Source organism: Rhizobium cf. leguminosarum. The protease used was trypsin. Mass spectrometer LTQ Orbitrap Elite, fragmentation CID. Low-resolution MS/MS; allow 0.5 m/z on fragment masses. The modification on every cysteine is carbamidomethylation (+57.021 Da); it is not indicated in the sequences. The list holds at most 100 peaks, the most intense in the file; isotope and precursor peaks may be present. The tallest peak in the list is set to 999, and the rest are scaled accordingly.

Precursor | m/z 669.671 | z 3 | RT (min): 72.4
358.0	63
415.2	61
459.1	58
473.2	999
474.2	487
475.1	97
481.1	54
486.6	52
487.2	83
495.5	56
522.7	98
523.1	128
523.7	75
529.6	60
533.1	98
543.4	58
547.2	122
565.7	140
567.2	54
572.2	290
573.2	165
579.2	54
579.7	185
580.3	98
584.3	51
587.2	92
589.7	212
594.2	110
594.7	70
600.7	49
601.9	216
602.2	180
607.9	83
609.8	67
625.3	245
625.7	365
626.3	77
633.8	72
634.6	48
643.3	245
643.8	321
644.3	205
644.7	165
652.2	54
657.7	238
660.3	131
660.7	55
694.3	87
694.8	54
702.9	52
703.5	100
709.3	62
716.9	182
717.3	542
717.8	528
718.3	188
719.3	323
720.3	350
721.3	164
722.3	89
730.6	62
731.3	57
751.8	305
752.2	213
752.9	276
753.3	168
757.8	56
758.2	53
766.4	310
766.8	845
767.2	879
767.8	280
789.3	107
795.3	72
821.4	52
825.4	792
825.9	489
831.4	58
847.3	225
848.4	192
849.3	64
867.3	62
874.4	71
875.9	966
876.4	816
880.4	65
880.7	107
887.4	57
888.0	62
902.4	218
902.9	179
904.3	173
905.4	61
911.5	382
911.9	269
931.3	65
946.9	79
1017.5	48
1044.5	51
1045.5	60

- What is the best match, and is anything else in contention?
  GGAATFDVDRIDEIEAVTK
Chance of being right: 0.99
Alternative assignments: -

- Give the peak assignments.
  y5 = 547.2, y10++ = 587.2, b7-H2O or y16-H2O+++ = 602.2, b12++ = 609.8, y6-NH3 = 643.3, y6 = 660.3, y12++ = 694.3, b8 = 719.3, y13++ = 751.8, y7 = 789.3, b15++ = 795.3, y14++ = 825.4, y15++ = 875.9, b17++ = 880.7, y8 = 904.3, y8 isotope = 905.4, y16++ = 911.5, y17++ = 946.9, y9 = 1017.5

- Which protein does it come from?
  Adenylosuccinate lyase (A4A59_30580, A0A154IB95, Rhizobium leguminosarum), residues 52 to 70 (shared; other genes: 11).